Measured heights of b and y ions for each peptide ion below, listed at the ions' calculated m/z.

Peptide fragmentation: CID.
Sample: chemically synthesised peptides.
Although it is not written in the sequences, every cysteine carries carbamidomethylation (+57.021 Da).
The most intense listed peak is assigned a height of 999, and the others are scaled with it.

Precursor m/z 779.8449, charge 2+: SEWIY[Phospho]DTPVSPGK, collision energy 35
301.187   190 <y3+> | 388.219   210 <y4+> | 400.711   30 <y8++> | 403.161   150 <b3+> | 487.287   30 <y5+> | 516.245   100 <b4+> | 578.768   30 <y10++> | 584.340   320 <y6+> |
671.808   999 <y11++> | 685.388   130 <y7+> | 736.329   60 <y12++> | 759.275   140 <b5+> | 800.415   140 <y8+> | 874.302   80 <b6+> | 975.350   230 <b7+> | 1043.444   470 <y9+> |
1072.402   20 <b8+> | 1156.529   220 <y10+> | 1171.471   230 <b9+> | 1258.503   210 <b10+> | 1342.608   30 <y11+> | 1412.577   30 <b12+>

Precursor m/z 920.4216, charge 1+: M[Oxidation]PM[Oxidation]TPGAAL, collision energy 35
274.176   10 <y3+> | 392.131   160 <b3+> | 428.250   859 <y5+> | 493.179   619 <b4+> | 529.298   470 <y6+> | 590.231   30 <b5+> | 647.253   50 <b6+> | 676.333   250 <y7+> |
718.290   509 <b7+> | 773.386   110 <y8+> | 789.327   999 <b8+>

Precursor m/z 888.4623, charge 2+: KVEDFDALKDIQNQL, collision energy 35
260.160   20 <y2+> | 357.213   210 <b3+> | 374.203   160 <y3+> | 429.738   20 <y7++> | 472.240   460 <b4+> | 486.280   40 <y8++> | 502.262   140 <y4+> | 521.798   10 <y9++> |
523.779   10 <b9++> | 579.312   40 <y10++> | 581.293   80 <b10++> | 615.346   120 <y5+> | 619.309   200 <b5+> | 637.835   50 <b11++> | 652.846   30 <y11++> | 701.864   150 <b12++> |
710.359   180 <y12++> | 730.373   130 <y6+> | 734.336   819 <b6+> | 758.886   370 <b13++> | 774.881   100 <y13++> | 805.373   569 <b7+> | 822.915   999 <b14++> | 824.415   230 <y14++> |
858.468   749 <y7+>

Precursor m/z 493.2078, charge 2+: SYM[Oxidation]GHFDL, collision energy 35
247.129   50 <y2+> | 251.103   230 <b2+> | 368.160   70 <y6++> | 394.197   50 <y3+> | 398.138   60 <b3+> | 427.661   470 <b7++> | 449.692   160 <y7++> | 455.159   20 <b4+> |
531.256   20 <y4+> | 588.278   360 <y5+> | 592.218   80 <b5+> | 735.313   999 <y6+> | 739.287   100 <b6+> | 854.314   270 <b7+>

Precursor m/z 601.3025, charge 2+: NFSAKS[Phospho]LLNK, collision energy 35
261.156   729 <y2+> | 262.119   609 <b2+> | 274.645   100 <b5++> | 327.665   80 <y5++> | 349.151   280 <b3+> | 358.144   100 <b6++> | 374.240   330 <y3+> | 391.712   90 <y6++> |
414.686   160 <b7++> | 420.188   240 <b4+> | 427.231   500 <y7++> | 470.747   919 <y8++> | 471.228   60 <b8++> | 487.324   529 <y4+> | 528.250   390 <b9++> | 544.281   999 <y9++> |
548.283   370 <b5+> | 654.322   290 <y5+> | 715.281   120 <b6+> | 782.417   300 <y6+> | 828.365   110 <b7+> | 853.454   210 <y7+> | 940.486   959 <y8+> | 941.449   879 <b8+> |
1055.492   220 <b9+> | 1087.555   30 <y9+>

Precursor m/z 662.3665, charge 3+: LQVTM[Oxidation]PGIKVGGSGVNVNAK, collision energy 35
242.150   110 <b2+> | 341.218   40 <b3+> | 492.781   10 <b9++> | 542.315   20 <b10++> | 545.304   30 <y5+> | 565.320   80 <y12++> | 570.826   40 <b11++> | 589.301   60 <b5+> |
599.337   10 <b12++> | 621.862   10 <y13++> | 644.373   40 <y6+> | 698.899   300 <y15++> | 701.394   20 <y7+> | 720.898   10 <b15++> | 772.417   80 <y16++> | 788.426   10 <y8+> |
822.941   380 <y17++> | 845.448   30 <y9+> | 856.460   40 <b8+> | 872.475   999 <y18++> | 902.469   50 <y10+> | 936.504   20 <y19++> | 1001.537   20 <y11+>

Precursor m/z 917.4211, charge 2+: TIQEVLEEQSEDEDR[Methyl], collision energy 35
304.162   60 <y2+> | 343.198   40 <b3+> | 433.204   80 <y3+> | 472.240   120 <b4+> | 548.231   280 <y4+> | 571.309   280 <b5+> | 632.270   10 <y10++> | 677.274   290 <y5+> |
684.393   310 <b6+> | 746.326   80 <y12++> | 764.306   879 <y6+> | 810.355   470 <y13++> | 813.435   390 <b7+> | 892.364   470 <y7+> | 942.478   360 <b8+> | 1021.407   869 <y8+> |
1070.536   440 <b9+> | 1150.449   999 <y9+> | 1157.568   210 <b10+> | 1263.534   919 <y10+> | 1286.611   100 <b11+> | 1362.602   190 <y11+> | 1401.638   60 <b12+> | 1491.645   140 <y12+> |
1530.681   90 <b13+> | 1619.703   20 <y13+> | 1645.708   50 <b14+>

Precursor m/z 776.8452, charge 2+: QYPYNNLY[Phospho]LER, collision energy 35
292.129   20 <b2+> | 304.162   10 <y2+> | 417.246   50 <y3+> | 631.284   999 <y9++> | 660.275   90 <y4+> | 666.288   10 <b5+> | 712.816   40 <y10++> | 887.402   70 <y6+> |
1001.445   90 <y7+> | 1164.509   20 <y8+> | 1261.561   190 <y9+>

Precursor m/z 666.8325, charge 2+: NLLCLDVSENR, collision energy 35
228.134   120 <b2+> | 289.162   70 <y2+> | 341.218   340 <b3+> | 418.204   120 <y3+> | 496.727   20 <y8++> | 501.249   140 <b4+> | 505.237   569 <y4+> | 553.269   400 <y9++> |
604.305   170 <y5+> | 609.811   60 <y10++> | 614.333   170 <b5+> | 719.332   450 <y6+> | 729.360   100 <b6+> | 828.428   230 <b7+> | 832.416   450 <y7+> | 915.460   70 <b8+> |
992.447   999 <y8+> | 1044.503   30 <b9+> | 1105.531   529 <y9+> | 1158.546   20 <b10+>

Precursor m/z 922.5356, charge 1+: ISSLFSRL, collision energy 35
288.203   10 <y2+> | 375.235   10 <y3+> | 522.303   20 <y4+> | 548.308   20 <b5+> | 635.340   20 <b6+> | 722.420   20 <y6+> | 791.441   260 <b7+> | 809.452   999 <y7+>

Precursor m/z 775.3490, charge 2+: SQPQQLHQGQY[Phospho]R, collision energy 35
418.149   10 <y2+> | 546.207   10 <y3+> | 603.229   70 <y4+> | 619.277   150 <y9++> | 667.804   999 <y10++> | 682.352   20 <b6+> | 731.287   10 <y5+> | 819.411   40 <b7+> |
868.346   90 <y6+> | 947.469   40 <b8+> | 981.430   60 <y7+> | 1334.600   50 <y10+>

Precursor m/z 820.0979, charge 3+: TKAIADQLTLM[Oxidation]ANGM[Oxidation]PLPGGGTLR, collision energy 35
329.188   40 <y7++> | 414.271   30 <b4+> | 434.256   90 <y9++> | 446.272   20 <y4+> | 485.308   20 <b5+> | 503.294   30 <y5+> | 507.774   80 <y10++> | 536.284   30 <y11++> |
560.315   50 <y6+> | 593.306   30 <y12++> | 600.335   50 <b6+> | 601.826   30 <b11++> | 628.824   40 <y13++> | 637.345   40 <b12++> | 657.368   999 <y7+> | 694.366   80 <b13++> |
702.342   120 <y14++> | 722.877   70 <b14++> | 728.394   130 <b7+> | 758.884   90 <y15++> | 770.452   70 <y8+> | 796.395   460 <b15++> | 809.408   170 <y16++> | 841.478   90 <b8+> |
844.921   40 <b16++> | 865.950   40 <y17++> | 867.505   989 <y9+> | 901.463   130 <b17++> | 929.979   30 <y18++> | 942.525   90 <b9+> | 949.989   10 <b18++> | 978.500   80 <b19++> |
987.493   40 <y19++> | 1007.011   20 <b20++> | 1014.540   80 <y10+> | 1023.011   50 <y20++> | 1035.522   30 <b21++> | 1055.609   110 <b10+> | 1071.562   130 <y11+> | 1079.553   30 <y21++> |
1086.045   30 <b22++> | 1142.587   50 <b23++> | 1185.604   50 <y12+> | 1202.645   40 <b11+> | 1256.642   30 <y13+> | 1273.682   30 <b12+> | 1387.725   30 <b13+> | 1444.746   20 <b14+> |
1591.782   40 <b15+>

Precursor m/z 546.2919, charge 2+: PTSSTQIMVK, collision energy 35
199.108   130 <b2+> | 246.181   40 <y2+> | 286.140   20 <b3+> | 373.172   20 <b4+> | 377.222   90 <y3+> | 447.242   10 <y8++> | 474.219   20 <b5+> | 490.306   70 <y4+> |
497.766   20 <y9++> | 602.278   40 <b6+> | 618.364   70 <y5+> | 715.362   60 <b7+> | 719.412   110 <y6+> | 806.444   180 <y7+> | 846.403   60 <b8+> | 893.476   999 <y8+> |
945.471   90 <b9+> | 994.524   240 <y9+>

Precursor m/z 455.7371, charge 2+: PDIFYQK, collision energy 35
147.113   100 <y1+> | 213.087   749 <b2+> | 275.171   70 <y2+> | 293.155   20 <y4++> | 326.171   290 <b3+> | 349.697   30 <y5++> | 407.211   30 <y6++> | 438.235   450 <y3+> |
473.239   100 <b4+> | 585.303   799 <y4+> | 636.303   100 <b5+> | 698.387   999 <y5+> | 764.361   200 <b6+> | 813.414   559 <y6+>